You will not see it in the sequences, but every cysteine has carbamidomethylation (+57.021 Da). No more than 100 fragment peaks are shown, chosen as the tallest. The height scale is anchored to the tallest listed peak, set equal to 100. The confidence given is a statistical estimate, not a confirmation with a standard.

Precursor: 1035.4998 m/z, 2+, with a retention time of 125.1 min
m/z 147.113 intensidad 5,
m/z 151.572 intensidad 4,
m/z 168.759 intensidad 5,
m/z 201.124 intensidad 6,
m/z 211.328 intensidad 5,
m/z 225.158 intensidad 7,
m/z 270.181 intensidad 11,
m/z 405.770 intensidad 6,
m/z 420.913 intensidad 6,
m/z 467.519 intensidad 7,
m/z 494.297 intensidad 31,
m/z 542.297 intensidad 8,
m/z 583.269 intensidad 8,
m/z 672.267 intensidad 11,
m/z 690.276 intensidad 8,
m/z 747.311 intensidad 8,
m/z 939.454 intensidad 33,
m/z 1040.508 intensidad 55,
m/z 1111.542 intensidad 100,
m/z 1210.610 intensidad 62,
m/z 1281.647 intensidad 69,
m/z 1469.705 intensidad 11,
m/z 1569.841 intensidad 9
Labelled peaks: [(147.113, "y1"), (494.297, "y4"), (939.454, "y8"), (1040.508, "y9"), (1111.542, "y10"), (1210.610, "y11"), (1281.647, "y12"), (1469.705, "y14"), (270.181, "b3"), (583.269, "b6-H2O"), (201.124, "int VT")]
Sequences that fit:
#1 LGVTDDGMAVATGSWDSFLK | 90%
Formula: C91H140N22O31S | Monoisotopic mass: 2068.9776 Da | Precursor mass error: +3.6 ppm | Share of listed intensity explained: 82% | Bonds covered: 9 of 19 | Measured neutral mass: 2068.985 Da

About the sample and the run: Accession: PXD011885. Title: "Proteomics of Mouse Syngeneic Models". Species: Mus musculus. Recorded for this sample: strain: 4T1; tumor type: breast cancer; extract: membrane-enriched fraction. Proteins were proteolysed with trypsin. Spectra were acquired by HCD fragmentation; the instrument was Q Exactive.